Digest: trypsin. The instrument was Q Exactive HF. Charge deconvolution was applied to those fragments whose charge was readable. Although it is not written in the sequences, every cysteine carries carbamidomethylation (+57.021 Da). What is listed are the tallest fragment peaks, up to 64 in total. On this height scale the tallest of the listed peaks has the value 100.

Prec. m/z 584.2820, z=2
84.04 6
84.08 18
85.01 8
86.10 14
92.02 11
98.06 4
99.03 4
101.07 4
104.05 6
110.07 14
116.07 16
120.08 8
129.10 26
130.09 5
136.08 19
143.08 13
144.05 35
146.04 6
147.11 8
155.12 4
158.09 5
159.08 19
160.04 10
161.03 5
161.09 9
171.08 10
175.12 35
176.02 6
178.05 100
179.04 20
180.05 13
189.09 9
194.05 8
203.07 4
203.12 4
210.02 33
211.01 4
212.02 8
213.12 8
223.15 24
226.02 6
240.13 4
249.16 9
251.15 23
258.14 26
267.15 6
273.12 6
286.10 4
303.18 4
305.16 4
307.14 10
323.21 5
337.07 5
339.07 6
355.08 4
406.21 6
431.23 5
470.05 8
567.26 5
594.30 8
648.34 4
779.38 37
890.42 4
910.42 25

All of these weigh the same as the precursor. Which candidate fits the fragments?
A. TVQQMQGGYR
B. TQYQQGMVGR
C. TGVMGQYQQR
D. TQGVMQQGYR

C, TGVMGQYQQR. Ion matches (b and y): 1 for A, 1 for B, 8 for C and 1 for D.

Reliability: very strong, 99%
Labelled peaks:
175.12	y1
303.18	y2
431.23	y3
594.30	y4
779.38	y6
910.42	y7
159.08	b2
258.14	b3
158.09	y1-NH3
240.13	b3-H2O
84.04	immonium Q-NH3
101.07	immonium Q
104.05	immonium M
136.08	immonium Y